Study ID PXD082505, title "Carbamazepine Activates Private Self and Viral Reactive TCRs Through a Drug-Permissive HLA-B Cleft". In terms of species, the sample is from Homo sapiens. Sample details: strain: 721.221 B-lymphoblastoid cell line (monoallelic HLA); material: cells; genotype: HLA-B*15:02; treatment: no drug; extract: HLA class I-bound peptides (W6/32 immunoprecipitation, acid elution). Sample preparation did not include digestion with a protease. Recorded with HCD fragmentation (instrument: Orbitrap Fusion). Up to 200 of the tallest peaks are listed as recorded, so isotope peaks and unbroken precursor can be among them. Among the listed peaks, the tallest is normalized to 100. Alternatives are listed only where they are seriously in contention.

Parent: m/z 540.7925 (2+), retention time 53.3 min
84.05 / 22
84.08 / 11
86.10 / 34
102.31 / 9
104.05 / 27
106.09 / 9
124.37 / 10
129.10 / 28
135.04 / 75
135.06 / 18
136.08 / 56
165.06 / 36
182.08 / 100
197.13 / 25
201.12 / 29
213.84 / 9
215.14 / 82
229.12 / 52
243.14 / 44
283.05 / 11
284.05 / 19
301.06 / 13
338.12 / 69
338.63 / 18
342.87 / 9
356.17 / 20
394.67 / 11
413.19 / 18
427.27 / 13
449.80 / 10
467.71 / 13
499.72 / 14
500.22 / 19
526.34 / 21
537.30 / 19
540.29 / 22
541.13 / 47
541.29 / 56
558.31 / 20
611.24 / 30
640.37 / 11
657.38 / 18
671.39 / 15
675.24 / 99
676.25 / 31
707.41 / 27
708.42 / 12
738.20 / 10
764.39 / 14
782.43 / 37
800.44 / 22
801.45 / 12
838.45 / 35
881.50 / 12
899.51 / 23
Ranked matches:
* ELMGLKQVY 0.99
Mods: none; Calculated mass: 1079.5685 Da; Precursor mass error: +1.8 ppm; Matched intensity: 41%; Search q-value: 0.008; Source protein: Nurim (NRM, Q8IXM6); Species: Homo sapiens; Measured neutral mass: 1079.570 Da
Peak identities: immonium E-H2O (84.05), immonium K-NH3 (84.08), immonium L/I (86.10), immonium M (104.05), immonium Y (136.08), y1 (182.08), a2 (215.14), b2 (243.14), b3-H2O (356.17), b4-H2O (413.19), int. GLKQ (427.27), y4 (537.30), y6 (707.41), y6 iso1 (708.42), b7-H2O (782.43), b7 (800.44), b7 iso1 (801.45), y7 (838.45), b8-H2O (881.50), b8 (899.51)